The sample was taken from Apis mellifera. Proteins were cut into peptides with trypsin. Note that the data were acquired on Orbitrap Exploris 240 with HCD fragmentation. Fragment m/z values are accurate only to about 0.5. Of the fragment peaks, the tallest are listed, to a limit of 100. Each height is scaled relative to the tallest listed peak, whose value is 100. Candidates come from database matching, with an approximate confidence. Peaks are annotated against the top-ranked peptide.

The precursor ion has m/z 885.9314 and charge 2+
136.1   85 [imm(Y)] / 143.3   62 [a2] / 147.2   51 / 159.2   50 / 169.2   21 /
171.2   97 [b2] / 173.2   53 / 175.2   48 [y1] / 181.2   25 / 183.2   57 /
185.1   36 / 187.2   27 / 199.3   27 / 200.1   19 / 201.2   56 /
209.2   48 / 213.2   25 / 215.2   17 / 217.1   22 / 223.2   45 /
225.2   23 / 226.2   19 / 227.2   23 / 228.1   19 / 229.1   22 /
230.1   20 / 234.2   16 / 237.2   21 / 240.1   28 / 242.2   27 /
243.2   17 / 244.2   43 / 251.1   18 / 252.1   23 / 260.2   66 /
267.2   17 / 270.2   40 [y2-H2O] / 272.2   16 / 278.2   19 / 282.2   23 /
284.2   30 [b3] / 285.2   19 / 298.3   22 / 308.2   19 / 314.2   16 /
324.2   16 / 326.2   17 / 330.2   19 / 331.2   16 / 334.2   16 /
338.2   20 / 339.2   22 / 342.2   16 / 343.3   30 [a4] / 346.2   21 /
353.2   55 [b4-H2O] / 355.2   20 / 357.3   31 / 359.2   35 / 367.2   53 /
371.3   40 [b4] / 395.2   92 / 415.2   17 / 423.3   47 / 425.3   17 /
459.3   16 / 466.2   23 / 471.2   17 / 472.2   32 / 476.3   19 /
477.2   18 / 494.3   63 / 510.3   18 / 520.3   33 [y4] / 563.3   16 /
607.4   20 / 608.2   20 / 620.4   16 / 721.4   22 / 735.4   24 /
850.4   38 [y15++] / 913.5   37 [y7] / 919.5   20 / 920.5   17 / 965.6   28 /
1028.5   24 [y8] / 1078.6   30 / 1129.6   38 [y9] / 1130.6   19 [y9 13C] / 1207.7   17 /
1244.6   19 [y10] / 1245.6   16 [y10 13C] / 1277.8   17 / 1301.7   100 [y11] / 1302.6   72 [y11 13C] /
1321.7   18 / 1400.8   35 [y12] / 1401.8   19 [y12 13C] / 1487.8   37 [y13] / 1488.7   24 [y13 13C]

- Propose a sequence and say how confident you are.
  AVLSVGDTDTYETMLR [very high]

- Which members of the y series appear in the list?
  y1, y4, y7, y8, y9, y10, y11, y12, y13 and y15.

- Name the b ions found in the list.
  b2, b3 and b4.